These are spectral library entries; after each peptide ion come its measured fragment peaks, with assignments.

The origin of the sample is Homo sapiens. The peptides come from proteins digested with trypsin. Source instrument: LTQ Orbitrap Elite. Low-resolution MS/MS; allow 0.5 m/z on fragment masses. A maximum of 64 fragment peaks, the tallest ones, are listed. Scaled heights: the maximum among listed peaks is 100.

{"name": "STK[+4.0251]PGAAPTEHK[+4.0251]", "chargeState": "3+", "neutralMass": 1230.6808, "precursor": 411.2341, "mz_values": [392.9, 308.1, 399.1, 615.3, 400.2, 394.1, 522.6, 299.2, 358.9, 300.1, 469.3, 405.1, 546.4, 617.4, 295.1, 296.9, 309.7, 502.5, 513.3, 541.1, 308.8, 456.3, 616.3, 538.1, 581.2, 618.4, 597.2, 518.2, 465.3, 599.4, 530.2, 614.5, 227.1, 161.4, 143.1, 204.1, 189.1, 243.3, 234.1, 660.5, 150.9, 688.5, 244.1, 133.1, 207.2, 138.2, 235.7, 684.8, 200.3, 683.3, 233.0, 245.1, 236.7, 177.3, 242.1, 199.3, 201.0, 239.1, 249.2, 687.5, 217.2, 215.3, 686.6, 128.2], "intensity_values": [100, 89, 52, 48, 45, 41, 35, 34, 33, 30, 28, 24, 23, 23, 23, 23, 22, 20, 18, 17, 17, 17, 12, 12, 11, 9, 8, 8, 7, 7, 7, 6, 5, 5, 5, 4, 4, 3, 3, 3, 3, 3, 3, 2, 2, 2, 2, 2, 2, 2, 2, 2, 2, 2, 2, 2, 2, 2, 1, 1, 1, 1, 1, 1], "assignment": ["", "y5++", "", "y5", "", "", "y10++", "", "", "", "", "", "b6", "b7", "", "", "", "", "y10-H2O++", "b11++", "", "y9++", "y5 isotope", "", "", "b7 isotope", "", "y4", "", "b7-H2O", "", "", "", "", "", "", "b2", "", "", "", "", "", "", "y1-H2O", "", "", "", "", "", "", "", "", "", "", "", "", "", "", "", "", "", "", "", ""]}
Confidence: firm, 98%